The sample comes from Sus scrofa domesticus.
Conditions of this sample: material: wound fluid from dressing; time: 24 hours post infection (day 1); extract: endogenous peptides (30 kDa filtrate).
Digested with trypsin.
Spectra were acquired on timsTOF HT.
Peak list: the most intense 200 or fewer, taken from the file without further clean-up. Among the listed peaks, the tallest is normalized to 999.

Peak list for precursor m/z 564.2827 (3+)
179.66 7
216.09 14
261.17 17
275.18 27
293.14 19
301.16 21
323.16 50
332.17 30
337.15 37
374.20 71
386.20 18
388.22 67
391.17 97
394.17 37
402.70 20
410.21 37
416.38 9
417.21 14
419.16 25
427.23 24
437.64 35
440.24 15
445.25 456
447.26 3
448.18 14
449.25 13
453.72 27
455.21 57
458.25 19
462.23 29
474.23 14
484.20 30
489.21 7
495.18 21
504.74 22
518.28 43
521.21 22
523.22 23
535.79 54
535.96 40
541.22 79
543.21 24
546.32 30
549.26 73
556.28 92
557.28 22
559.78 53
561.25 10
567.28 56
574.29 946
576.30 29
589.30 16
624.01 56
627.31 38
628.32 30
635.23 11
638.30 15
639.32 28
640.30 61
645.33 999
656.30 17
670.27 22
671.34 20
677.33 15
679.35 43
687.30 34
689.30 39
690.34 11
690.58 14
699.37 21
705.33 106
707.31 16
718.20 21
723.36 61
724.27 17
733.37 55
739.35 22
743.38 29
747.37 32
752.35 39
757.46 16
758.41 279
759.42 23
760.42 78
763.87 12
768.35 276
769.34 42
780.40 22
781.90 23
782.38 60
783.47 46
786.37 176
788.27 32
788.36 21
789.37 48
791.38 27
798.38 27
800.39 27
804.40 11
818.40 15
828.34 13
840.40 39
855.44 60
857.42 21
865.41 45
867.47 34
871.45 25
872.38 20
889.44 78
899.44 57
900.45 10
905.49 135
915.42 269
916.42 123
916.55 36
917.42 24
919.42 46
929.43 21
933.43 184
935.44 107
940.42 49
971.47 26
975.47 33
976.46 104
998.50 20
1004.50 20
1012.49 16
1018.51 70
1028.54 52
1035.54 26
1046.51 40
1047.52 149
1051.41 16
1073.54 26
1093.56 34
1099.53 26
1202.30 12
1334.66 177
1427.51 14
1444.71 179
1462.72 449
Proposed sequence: EVQDKGEFLAEGGGVR
Estimated confidence: 0.90
Elemental formula: C72H115N21O26
Intensity explained: 58%
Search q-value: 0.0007
Fragment annotation: 388.22 -> y4, 445.25 -> y5, 574.29 -> y6, 645.33 -> y7, 323.16 -> y7^2+, 758.41 -> y8, 905.49 -> y9, 1334.66 -> y13, 1462.72 -> y14, 786.37 -> b7, 933.43 -> b8, 1046.51 -> b9, 556.28 -> y6-H2O, 627.31 -> y7-H2O, 1073.54 -> y11-H2O, 1444.71 -> y14-H2O, 723.36 -> y14-NH3^2+, 640.30 -> b6-NH3, 768.35 -> b7-H2O, 769.34 -> b7-NH3, 915.42 -> b8-H2O, 1099.53 -> b10-H2O, 462.23 -> internal-KGEF, 628.32 -> y7-H2O isotope, 759.42 -> y8 isotope, 916.42 -> b8-H2O isotope, 917.42 -> b8-H2O 2nd isotope